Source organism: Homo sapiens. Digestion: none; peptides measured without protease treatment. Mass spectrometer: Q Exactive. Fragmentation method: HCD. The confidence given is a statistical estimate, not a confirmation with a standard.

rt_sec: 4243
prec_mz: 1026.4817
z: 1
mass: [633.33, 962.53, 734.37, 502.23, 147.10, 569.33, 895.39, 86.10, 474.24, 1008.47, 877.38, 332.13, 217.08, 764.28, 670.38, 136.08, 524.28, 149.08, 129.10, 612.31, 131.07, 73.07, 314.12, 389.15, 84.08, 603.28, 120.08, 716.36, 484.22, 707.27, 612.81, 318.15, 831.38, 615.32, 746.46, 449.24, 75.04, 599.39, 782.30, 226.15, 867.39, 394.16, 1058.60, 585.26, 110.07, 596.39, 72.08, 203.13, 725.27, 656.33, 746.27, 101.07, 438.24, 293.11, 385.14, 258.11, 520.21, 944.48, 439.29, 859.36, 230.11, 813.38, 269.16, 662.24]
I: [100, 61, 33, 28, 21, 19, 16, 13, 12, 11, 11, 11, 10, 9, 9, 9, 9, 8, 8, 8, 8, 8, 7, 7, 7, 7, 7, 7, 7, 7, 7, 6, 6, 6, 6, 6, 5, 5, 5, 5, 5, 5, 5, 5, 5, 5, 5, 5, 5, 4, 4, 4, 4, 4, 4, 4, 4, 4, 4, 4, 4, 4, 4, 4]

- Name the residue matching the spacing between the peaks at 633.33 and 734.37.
  The gap equals 101.04 and corresponds to threonine (T), which has a residue mass of 101.05.

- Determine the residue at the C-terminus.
  Residue: leucine or isoleucine (L/I).

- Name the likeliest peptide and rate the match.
  YETPSM(+15.99)GLL
How sure: confident
Lower-ranked matches: nothing close

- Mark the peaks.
  imm. L/I (86.10) | imm. Y (136.08) | b2+ (293.11) | internal PSM(+15.99)-H2O (314.12) | internal M(+15.99)GL (318.15) | internal PSM(+15.99) (332.13) | internal PSM(+15.99)G (389.15) | b3+ (394.16) | y4+ (449.24) | internal PSM(+15.99)GL (502.23) | y6-CH4SO+ (569.33) | y6-H2O+ (615.32) | y6+ (633.33) | y7-CH4SO+ (670.38) | b6-H2O+ (707.27) | y7-H2O+ (716.36) | y7+ (734.37) | b7+ (782.30) | b8-CH4SO+ (831.38) | a8+ (867.39) | b8-H2O+ (877.38) | b8+ (895.39) | p-H2O+ (1008.47)

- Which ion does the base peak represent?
  m/z 633.33 represents y6+, namely the last 6 residues (PSMGLL), charge 1+.

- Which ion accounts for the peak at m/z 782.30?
  At m/z 782.30: b7+, corresponding to the first 7 residues (YETPSMG), charge 1+.

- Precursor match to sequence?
  Calculation gives m/z 1026.4812, hence an error of +0.5 ppm.

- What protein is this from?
  Eukaryotic translation initiation factor 3 subunit B (EIF3B, P55884), residues 449 to 457.